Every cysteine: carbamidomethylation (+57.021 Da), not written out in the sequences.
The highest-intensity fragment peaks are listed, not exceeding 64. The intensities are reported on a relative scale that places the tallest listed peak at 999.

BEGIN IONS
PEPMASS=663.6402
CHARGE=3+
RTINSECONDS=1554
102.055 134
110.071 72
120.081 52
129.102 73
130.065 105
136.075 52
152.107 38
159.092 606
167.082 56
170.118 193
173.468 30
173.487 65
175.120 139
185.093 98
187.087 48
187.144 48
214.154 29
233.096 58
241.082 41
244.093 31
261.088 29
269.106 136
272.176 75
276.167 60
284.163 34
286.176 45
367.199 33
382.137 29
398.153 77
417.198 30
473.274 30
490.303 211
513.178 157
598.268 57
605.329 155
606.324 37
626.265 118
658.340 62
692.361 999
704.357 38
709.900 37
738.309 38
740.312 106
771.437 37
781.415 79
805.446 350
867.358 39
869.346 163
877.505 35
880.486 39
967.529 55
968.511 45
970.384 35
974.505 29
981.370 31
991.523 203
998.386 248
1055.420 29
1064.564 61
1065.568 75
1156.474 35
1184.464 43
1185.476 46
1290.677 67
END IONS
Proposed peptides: {"MHEDINEEWISDK[hydroxyisobutyryl]TR": "90%"}
Calculated mass: 1987.8946 Da
Precursor error: +2.1 ppm
Matched intensity: 68%
Cleavages seen: 13 of 14
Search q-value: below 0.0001
Protein match: NADH-ubiquinone oxidoreductase 75 kDa subunit, mitochondrial (Ndufs1, Q91VD9)
Species: Mus musculus
Observed mass: 1987.899 Da
Fragment ions: 175.120: y1+, 276.167: y2+, 490.303: y3+, 605.329: y4+, 692.361: y5+, 805.446: y6+, 991.523: y7+, 269.106: b2+, 398.153: b3+, 513.178: b4+, 626.265: b5+, 740.312: b6+, 869.346: b7+, 998.386: b8+, 1184.464: b9+, 473.274: y3-NH3+, 974.505: y7-NH3+, 981.370: b8-NH3+, 598.268: a5+, 1156.474: a9+, 244.093: internal NE, 382.137: internal HED, 417.198: internal SDK[hydroxyisobutyryl], 102.055: imm E, 110.071: imm H, 159.092: imm W, 1185.476: b9+ isotope

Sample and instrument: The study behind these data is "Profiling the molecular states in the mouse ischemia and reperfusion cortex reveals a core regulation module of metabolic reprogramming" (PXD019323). This one is from Mus musculus. Digested with trypsin. Mass spectrometer: Q Exactive Plus. Fragmentation method: HCD.